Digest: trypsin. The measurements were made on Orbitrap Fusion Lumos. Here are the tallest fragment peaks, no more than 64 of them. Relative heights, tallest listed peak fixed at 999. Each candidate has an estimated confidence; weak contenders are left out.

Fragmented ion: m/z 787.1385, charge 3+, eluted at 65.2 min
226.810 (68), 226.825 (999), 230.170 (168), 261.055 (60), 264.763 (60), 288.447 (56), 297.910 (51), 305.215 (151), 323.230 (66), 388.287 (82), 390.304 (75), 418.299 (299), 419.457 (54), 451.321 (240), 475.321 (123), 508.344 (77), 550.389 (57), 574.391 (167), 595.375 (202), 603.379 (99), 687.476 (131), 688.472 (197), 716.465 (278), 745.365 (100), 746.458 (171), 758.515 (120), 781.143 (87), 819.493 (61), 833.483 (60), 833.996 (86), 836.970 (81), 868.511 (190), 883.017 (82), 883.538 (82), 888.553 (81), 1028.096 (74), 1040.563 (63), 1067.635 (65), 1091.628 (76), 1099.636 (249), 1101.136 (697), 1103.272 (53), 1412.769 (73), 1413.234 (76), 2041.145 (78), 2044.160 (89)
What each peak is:
- cleaved tag, 305.215
- a1, 390.304
- b1, 418.299
- y1, 451.321
- b2, 475.321
- y2, 508.344
- b3, 574.391
- y3, 595.375
- b4, 687.476
- b9++, 746.458
- b5, 758.515
- p-H2O+++, 781.143
- b11++, 833.483
- y11++, 836.970
- y6, 868.511
- b12++, 883.017
- y8, 1040.563
Match: [+304.2071]-LGVIAEK[+304.2071]GDSSVSGK[+304.2071] 99%
Modifications: a TMTpro tag on the N-terminus, a TMTpro tag on K7 and a TMTpro tag on K15
Chemical formula: C85[13C]21H182N20[15N]6O32
Calculated mass: 2358.3940 Da
Bonds covered: 11 of 14
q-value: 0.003
Source protein: Probable cytochrome C-type biogenesis protein (Bd1606, Q6MMM1)
Residues: 191-205
Precursor neutral mass: 2358.394 Da